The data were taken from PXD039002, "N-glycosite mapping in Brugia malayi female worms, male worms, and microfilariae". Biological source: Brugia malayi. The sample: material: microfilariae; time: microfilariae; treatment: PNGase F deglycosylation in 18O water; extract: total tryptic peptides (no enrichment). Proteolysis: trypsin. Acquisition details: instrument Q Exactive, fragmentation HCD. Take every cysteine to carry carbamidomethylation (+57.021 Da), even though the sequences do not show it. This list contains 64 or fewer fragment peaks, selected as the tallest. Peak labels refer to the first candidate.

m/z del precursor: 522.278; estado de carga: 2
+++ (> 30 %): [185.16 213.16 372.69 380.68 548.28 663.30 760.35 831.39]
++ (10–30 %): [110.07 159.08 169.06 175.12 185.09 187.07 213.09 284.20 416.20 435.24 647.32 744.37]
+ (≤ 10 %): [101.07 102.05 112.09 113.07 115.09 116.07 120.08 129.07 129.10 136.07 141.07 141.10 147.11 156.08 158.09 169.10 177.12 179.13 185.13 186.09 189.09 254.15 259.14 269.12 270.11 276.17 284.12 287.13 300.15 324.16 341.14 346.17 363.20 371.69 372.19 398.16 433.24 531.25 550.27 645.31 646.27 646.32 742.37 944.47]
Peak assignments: y1+ = 175.12; y2+ = 276.17; y3+ = 363.20; y5+ = 548.28; y6+ = 663.30; y7+ = 760.35; y7++ = 380.68; y8+ = 831.39; y8++ = 416.20; y9+ = 944.47; b2+ = 213.16; b3+ = 284.20; y1-NH3+ = 158.09; y2-NH3+ = 259.14; y3-NH3+ = 346.17; y5-NH3+ = 531.25; y6-NH3+ = 646.27; a2+ = 185.16; int(AP-CO) = 141.10; int(AP) = 169.10; int(PD-CO) = 185.09; int(LA) = 185.13; int(GQ) = 186.09; int(ST) = 189.09; int(PD) = 213.09; int(PDG) = 270.11; int(APD) = 284.12; int(APDG) = 341.14; int(PDGQ) = 398.16; immonium Q = 101.07; immonium R-NH3 = 112.09
Top candidate: VLAPDGQSTR
Probability: 0.99
Modified residues: none
Formula: C43H74N14O16
Calculated mass: 1042.5407 Da
Explained intensity: 70%
Protein match: DnaJ homolog subfamily B member 13 (Bma-dnj-13, A0A0J9XYB9)
Organism: Brugia malayi
Order not shown by the fragments: G6-Q7